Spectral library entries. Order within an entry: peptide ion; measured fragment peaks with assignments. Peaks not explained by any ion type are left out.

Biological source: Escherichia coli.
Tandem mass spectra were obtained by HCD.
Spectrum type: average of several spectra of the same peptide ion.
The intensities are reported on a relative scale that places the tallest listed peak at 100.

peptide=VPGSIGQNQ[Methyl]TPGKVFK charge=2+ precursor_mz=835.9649
129.103,"19" = y1-H2O
147.114,"13" = y1
169.135,"16" = a2
197.130,"11" = b2
242.115,"10" = internal-PGS
283.178,"22" = internal-PGK
294.183,"30" = y2
323.174,"8" = b4-H2O
341.185,"13" = b4
355.200,"11" = internal-PGSI
382.248,"8" = internal-PGKV
393.252,"18" = y3
426.274,"12" = a5
436.259,"9" = b5-H2O
454.269,"10" = b5
529.317,"12" = internal-PGKVF
639.849,"7" = b13 2+
675.424,"60" = y6
689.382,"12" = b14 2+
737.909,"11" = y14 2+
776.472,"16" = y7
777.926,"17" = y15-NH3 2+
786.436,"100" = y15 2+
826.971,"18" = precursor-H2O 2+
827.466,"24" = precursor-H2O 2+ iso1
827.958,"9" = precursor-H2O 2+ iso2
978.507,"10" = b10-H2O
996.516,"20" = b10
1032.591,"16" = y9
1217.672,"43" = y11
1330.759,"9" = y12
1474.812,"19" = y14
Probability correct: 99%